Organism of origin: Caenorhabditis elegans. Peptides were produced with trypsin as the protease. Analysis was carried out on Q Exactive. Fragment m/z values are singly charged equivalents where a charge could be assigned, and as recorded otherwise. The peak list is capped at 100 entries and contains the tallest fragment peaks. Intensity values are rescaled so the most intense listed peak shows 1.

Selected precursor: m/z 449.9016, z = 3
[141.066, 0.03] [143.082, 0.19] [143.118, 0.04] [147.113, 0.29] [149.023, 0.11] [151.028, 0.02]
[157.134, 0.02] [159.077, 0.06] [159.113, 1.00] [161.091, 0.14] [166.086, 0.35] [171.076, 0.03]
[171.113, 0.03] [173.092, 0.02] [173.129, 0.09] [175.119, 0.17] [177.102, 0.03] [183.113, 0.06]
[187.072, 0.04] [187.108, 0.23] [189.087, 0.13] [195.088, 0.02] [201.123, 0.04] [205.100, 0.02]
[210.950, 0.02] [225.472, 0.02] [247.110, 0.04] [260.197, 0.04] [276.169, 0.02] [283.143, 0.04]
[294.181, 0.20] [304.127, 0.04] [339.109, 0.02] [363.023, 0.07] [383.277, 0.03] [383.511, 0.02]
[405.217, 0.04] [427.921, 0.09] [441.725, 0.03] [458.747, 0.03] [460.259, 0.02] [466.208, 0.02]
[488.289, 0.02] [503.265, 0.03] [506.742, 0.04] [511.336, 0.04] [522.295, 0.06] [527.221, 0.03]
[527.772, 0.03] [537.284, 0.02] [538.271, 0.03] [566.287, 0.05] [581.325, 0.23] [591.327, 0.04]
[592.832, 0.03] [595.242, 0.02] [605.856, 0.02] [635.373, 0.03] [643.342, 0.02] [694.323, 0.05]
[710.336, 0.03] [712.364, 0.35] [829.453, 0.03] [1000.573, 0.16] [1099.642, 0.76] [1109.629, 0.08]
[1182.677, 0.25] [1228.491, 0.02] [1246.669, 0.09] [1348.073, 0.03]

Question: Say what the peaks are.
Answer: y1+ +K 147.113; y2+ +F 294.181; y4+ +VE 522.295; y5+ +I 635.373; y7+ +GH 829.453; y8++ +S 458.747; b2+ +SV 187.108; y2-H2O+ 276.169; y3-H2O+ 405.217; a2+ 159.113

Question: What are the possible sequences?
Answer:
  SVASSSGHIVEFK | 0.99